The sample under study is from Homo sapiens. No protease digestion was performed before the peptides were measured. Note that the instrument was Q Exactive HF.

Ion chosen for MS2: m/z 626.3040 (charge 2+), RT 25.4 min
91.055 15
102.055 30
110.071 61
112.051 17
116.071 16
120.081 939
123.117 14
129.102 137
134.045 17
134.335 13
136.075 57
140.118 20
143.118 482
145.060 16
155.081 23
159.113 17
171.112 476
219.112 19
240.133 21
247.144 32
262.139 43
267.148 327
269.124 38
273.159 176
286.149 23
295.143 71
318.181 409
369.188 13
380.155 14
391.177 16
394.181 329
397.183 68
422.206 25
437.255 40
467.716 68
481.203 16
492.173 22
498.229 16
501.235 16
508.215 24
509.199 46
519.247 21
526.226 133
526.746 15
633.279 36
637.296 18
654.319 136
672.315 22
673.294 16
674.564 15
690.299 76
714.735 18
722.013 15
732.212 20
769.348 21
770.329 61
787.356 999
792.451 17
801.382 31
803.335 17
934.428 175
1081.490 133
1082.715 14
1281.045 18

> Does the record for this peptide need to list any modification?
Negative.

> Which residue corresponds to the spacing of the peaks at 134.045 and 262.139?
The gap comes to 128.094. The residue that fits is lysine (K), residue mass 128.095.

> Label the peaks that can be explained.
- y1 +D, 134.05
- y2 +K, 262.14
- y3 +E, 391.18
- y5 +NQ, 633.28
- y6 +G, 690.30
- y7 +P, 787.36
- y7^2, 394.18
- y8 +F, 934.43
- y8^2, 467.72
- y9 +F, 1081.49
- b2 +AV, 171.11
- b3 +F, 318.18
- y4-H2O, 501.24
- y7-H2O, 769.35
- y7-NH3, 770.33
- a2, 143.12
- int PG, 155.08
- int VF, 247.14
- int FF-CO, 267.15
- int PGN, 269.12
- int FF, 295.14
- int PGNQ, 397.18
- int PGNQE, 526.23
- int PGNQEK, 654.32
- immonium E, 102.06
- immonium F, 120.08

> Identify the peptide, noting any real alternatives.
AVFFPGNQEKD
ID confidence: almost certain, 99%

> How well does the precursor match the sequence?
Compared with the calculated m/z (626.3039), the error amounts to +0.2 ppm.